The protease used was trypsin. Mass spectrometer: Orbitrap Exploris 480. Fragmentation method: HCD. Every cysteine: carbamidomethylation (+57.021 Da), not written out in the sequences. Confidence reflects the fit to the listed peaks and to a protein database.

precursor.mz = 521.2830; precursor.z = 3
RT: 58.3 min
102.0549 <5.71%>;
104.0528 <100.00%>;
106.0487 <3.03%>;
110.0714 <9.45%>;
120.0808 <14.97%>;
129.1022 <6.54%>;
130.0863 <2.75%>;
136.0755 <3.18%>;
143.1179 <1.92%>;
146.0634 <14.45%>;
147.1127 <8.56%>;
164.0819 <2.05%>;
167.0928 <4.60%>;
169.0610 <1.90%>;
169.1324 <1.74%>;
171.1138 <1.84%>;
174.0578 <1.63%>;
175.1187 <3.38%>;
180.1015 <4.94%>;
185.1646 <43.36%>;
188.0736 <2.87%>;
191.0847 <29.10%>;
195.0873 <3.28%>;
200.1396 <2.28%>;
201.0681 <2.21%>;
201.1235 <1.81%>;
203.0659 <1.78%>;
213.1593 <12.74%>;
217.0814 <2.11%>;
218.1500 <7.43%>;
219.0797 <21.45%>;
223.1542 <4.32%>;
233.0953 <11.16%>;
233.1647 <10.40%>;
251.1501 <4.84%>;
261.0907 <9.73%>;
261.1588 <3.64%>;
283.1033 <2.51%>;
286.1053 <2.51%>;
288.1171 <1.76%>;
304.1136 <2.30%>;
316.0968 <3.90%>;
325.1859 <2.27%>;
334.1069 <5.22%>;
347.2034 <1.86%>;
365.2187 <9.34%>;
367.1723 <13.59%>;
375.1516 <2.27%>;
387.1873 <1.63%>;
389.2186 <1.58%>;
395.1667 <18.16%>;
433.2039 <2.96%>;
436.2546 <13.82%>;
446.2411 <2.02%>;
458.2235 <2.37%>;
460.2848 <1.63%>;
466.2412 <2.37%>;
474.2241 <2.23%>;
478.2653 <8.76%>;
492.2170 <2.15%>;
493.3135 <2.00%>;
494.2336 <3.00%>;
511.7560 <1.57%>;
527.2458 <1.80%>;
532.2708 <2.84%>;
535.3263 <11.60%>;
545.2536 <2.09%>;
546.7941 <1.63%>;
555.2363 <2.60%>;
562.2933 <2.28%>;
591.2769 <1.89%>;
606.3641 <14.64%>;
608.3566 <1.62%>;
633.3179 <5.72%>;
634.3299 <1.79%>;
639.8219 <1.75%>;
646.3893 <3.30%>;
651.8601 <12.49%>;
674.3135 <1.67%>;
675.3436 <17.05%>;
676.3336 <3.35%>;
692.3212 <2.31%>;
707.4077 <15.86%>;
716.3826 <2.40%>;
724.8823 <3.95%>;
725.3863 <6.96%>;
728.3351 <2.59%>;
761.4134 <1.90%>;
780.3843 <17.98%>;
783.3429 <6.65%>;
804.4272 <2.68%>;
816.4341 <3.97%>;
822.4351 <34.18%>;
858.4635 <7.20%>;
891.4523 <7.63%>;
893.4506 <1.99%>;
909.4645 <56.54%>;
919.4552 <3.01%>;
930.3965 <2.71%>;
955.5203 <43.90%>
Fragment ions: y1 +R at 175.12; y3 +TA at 347.20; y4 +I at 460.28; y6 +SV at 646.39; y7 +D at 761.41; y8 +P at 858.46; y9 +P at 955.52; y9^2+ at 478.27; y10^2+ +H at 546.79; y12^2+ +EG at 639.82; y13^2+ +A at 675.34; y14^2+ +V at 724.88; b2 +LV at 213.16; a2 at 185.16; internal-AEGH at 395.17; immonium E at 102.05; immonium H at 110.07; y14^2+ isotope at 725.39
Hits:
1) LVAEGHPPDSVITAR	0.99
Chemical formula: C68H112N20O22
Intensity explained: 24%
Bonds covered: 11 of 14
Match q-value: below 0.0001
Another precursor seems to contribute: MSDTAVAFAK (2+, m/z 520.76): y1 at 147.11; y2 at 218.15; b2 at 219.08; b3 at 334.11; y3 at 365.22; y4 at 436.25; y5 at 535.33; y6 at 606.36; y7 at 707.41; y8 at 822.44; y9 at 909.46